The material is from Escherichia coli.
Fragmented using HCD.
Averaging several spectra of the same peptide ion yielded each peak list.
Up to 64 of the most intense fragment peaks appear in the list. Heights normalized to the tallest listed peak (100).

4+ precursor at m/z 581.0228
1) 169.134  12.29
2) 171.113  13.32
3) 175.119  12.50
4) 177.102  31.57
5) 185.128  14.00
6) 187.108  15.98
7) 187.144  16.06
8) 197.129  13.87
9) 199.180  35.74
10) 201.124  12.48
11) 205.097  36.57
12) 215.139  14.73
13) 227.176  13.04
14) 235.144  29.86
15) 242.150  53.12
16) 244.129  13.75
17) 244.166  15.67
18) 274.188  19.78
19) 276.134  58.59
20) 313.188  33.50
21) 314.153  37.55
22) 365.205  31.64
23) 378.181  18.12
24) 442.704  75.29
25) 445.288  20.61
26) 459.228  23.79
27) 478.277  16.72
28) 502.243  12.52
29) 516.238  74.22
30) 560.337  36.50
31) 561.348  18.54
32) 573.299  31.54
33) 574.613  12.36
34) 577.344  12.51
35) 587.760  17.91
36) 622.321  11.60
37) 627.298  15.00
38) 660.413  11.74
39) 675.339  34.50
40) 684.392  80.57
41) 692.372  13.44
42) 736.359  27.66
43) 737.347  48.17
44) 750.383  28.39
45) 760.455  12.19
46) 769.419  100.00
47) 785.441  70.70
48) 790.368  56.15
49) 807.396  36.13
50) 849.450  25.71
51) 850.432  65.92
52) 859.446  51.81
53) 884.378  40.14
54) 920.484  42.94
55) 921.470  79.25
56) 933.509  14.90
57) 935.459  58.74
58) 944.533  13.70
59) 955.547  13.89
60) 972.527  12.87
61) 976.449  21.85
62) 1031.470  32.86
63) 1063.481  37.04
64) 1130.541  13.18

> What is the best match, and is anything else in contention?
RAHFDAGEFVQSWDDDAARK [99%]

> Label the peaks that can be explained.
b5^2 at 314.153, b3 at 365.205, b7^2 at 378.181, b8^2 at 442.704, y4 at 445.288, b9^2 at 516.238, y10-NH3^2 at 587.760, b5 at 627.298, y6 at 675.339, b7-H2O at 737.347, y7 at 790.368, y8 at 976.449, b9 at 1031.470, y9 at 1063.481, b10 at 1130.541

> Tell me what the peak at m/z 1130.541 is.
m/z 1130.541 is identified as b10, representing the first 10 residues (RAHFDAGEFV), charge 1+.

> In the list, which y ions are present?
y4, y6, y7, y8 and y9.